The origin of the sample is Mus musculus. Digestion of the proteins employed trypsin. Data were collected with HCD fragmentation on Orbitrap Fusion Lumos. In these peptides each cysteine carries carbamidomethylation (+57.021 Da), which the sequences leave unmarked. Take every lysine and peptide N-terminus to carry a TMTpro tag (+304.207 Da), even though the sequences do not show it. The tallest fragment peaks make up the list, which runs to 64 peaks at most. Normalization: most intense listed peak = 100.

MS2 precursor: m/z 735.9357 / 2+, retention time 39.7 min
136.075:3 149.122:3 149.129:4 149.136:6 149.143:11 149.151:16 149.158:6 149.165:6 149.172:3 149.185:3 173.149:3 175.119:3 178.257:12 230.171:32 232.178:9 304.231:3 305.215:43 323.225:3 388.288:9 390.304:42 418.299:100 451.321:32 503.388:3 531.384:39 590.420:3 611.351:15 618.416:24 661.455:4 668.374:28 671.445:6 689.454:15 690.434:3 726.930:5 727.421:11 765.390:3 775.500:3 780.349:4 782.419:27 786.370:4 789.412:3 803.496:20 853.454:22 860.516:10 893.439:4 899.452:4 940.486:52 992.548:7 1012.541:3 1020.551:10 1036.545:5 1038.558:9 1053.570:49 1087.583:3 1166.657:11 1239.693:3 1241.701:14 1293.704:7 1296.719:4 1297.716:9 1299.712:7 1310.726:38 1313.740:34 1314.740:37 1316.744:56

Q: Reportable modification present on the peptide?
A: None.

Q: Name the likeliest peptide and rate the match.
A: IISANGCK, 0.99

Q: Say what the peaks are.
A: 418.299 is b1, 940.486 is y6, 1053.570 is y7, 305.215 is whole tag, 390.304 is a1, 531.384 is b2, 451.321 is y1, 668.374 is y3, 782.419 is y4, 618.416 is b3, 853.454 is y5, 803.496 is b5, 689.454 is b4, 611.351 is y2, 727.421 is parent-NH3²⁺, 860.516 is b6, 1020.551 is b7, 992.548 is a7, 671.445 is b4-H2O, 1036.545 is y7-NH3, 726.930 is parent-H2O²⁺, 661.455 is a4, 765.390 is y4-NH3, 775.500 is a5, 503.388 is a2, 590.420 is a3

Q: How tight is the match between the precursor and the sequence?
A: Calc. m/z 735.9333, error +3.2 ppm.